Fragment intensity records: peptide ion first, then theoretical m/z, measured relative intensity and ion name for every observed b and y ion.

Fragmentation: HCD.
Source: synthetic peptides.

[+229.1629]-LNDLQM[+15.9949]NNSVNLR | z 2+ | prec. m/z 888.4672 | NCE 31
  175.12	25 y1
  288.20	5 y2
  343.25	31 b1
  402.25	8 y3
  457.30	15 b2
  501.31	6 y4
  572.32	100 b3
  588.35	6 y5
  685.41	23 b4
  702.39	7 y6
  813.47	33 b5
  816.43	13 y7
  960.50	4 b6
  963.47	4 y8
  1074.55	3 b7
  1091.53	4 y9
  1188.59	2 b8
  1204.61	13 y10
  1275.62	3 b9
  1319.64	3 y11
  1374.69	2 b10
  1433.68	7 y12
  1488.73	2 b11
  1601.82	3 b12

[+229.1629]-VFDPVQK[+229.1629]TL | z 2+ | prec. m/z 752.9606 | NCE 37
  329.24	38 b1
  457.80	1 y6^2+
  476.31	14 b2
  590.41	13 y3
  591.33	100 b3
  636.89	10 b7^2+
  687.41	5 b8^2+
  688.39	4 b4
  718.47	14 y4
  787.46	7 b5
  817.53	3 y5
  914.59	59 y6
  1029.61	6 y7
  1176.68	9 y8

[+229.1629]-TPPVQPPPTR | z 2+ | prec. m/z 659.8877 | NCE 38
  175.12	18 y1
  284.17	1 y5^2+
  331.22	100 b1
  373.22	3 y3
  428.27	2 b2
  446.26	6 y8^2+
  470.27	7 y4
  494.78	72 y9^2+
  567.32	48 y5
  624.39	13 b4
  695.38	7 y6
  752.45	26 b5
  794.45	4 y7
  891.50	16 y8
  988.56	79 y9
  1144.66	2 b9

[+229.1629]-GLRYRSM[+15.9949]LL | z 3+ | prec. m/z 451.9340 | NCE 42
  132.10	100 y1
  245.19	14 y2
  278.69	79 b3^2+
  287.19	52 b1
  360.22	17 b4^2+
  400.28	40 b2
  438.27	21 b5^2+
  481.79	12 b6^2+
  534.31	5 y8^2+
  556.38	2 b3
  719.44	7 b4

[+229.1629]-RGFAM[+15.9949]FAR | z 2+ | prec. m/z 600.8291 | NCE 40
  175.12	100 y1
  246.16	10 y2
  331.20	5 b4^2+
  386.27	20 b1
  393.22	13 y3
  404.72	5 b5^2+
  443.29	2 b2
  478.25	3 b6^2+
  590.36	4 b3
  661.40	8 b4
  808.43	3 b5
  815.39	2 y7
  955.50	1 b6
  1026.54	2 b7

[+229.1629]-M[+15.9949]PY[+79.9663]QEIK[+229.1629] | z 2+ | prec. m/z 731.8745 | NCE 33
  376.28	40 y1
  377.21	100 b1
  489.36	18 y2
  543.78	23 y6^2+
  618.40	7 y3
  717.29	1 b3
  746.46	6 y4
  974.39	4 b5
  1086.54	73 y6

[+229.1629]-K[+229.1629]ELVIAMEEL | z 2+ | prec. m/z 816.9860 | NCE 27
  132.10	3 y1
  261.14	3 y2
  390.19	3 y3
  521.23	3 y4
  521.36	29 b5^2+
  556.88	42 b6^2+
  587.43	2 b1
  592.26	2 y5
  622.40	32 b7^2+
  686.92	75 b8^2+
  705.35	2 y6
  716.47	1 b2
  751.44	100 b9^2+
  829.55	3 b3
  928.62	6 b4
  1041.71	7 b5
  1112.74	6 b6
  1243.78	4 b7
  1372.83	3 b8

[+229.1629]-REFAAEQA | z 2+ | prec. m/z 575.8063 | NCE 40
  218.11	13 y2
  367.21	37 b4^2+
  386.27	14 b1
  402.73	46 b5^2+
  467.25	100 b6^2+
  515.31	8 b2
  531.28	30 b7^2+
  662.38	9 b3
  733.42	26 b4
  804.46	28 b5
  933.50	37 b6

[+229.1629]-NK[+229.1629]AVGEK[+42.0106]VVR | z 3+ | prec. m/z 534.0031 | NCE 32
  175.12	71 y1
  344.21	9 b1
  351.24	22 b2^2+
  373.26	5 y3
  386.76	31 b3^2+
  436.29	42 b4^2+
  464.80	8 b5^2+
  529.32	58 b6^2+
  543.36	24 y4
  614.38	100 b7^2+
  628.90	11 y9^2+
  663.91	74 b8^2+
  713.45	37 b9^2+
  729.43	31 y6
  828.49	12 y7
  899.53	14 y8

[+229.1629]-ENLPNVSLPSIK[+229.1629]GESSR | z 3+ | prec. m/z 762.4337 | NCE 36
  175.12	16 y1
  262.15	2 y2
  349.18	18 y3
  359.21	20 b1
  446.76	4 y6^2+
  473.26	38 b2
  478.23	1 y4
  503.30	3 y7^2+
  535.25	12 y5
  546.81	1 y8^2+
  586.34	100 b3
  595.34	66 y9^2+
  651.88	14 y10^2+
  683.39	3 b4
  695.40	13 y11^2+
  744.93	7 y12^2+
  797.44	51 b5
  801.95	4 y13^2+
  850.48	64 y14^2+
  876.03	6 b12^2+
  892.50	9 y6
  896.50	15 b6
  904.54	2 b13^2+
  907.02	9 y15^2+
  964.04	10 y16^2+
  969.06	10 b14^2+
  983.54	27 b7
  1005.59	4 y7
  1012.58	2 b15^2+
  1056.09	17 b16^2+
  1092.62	9 y8
  1096.62	14 b8
  1189.67	89 y9
  1280.70	1 b10
  1302.76	10 y10
  1389.79	17 y11
  1488.86	2 y12
  1602.90	2 y13
  1699.95	9 y14

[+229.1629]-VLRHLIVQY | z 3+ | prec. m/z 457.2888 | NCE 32
  182.08	20 y1
  299.72	2 b3^2+
  329.24	1 b1
  368.24	13 b4^2+
  424.79	57 b5^2+
  481.33	100 b6^2+
  530.86	51 b7^2+
  594.89	28 b8^2+
  598.42	3 b3
  735.48	2 b4
  848.57	4 b5
  961.65	4 b6
  1060.72	3 b7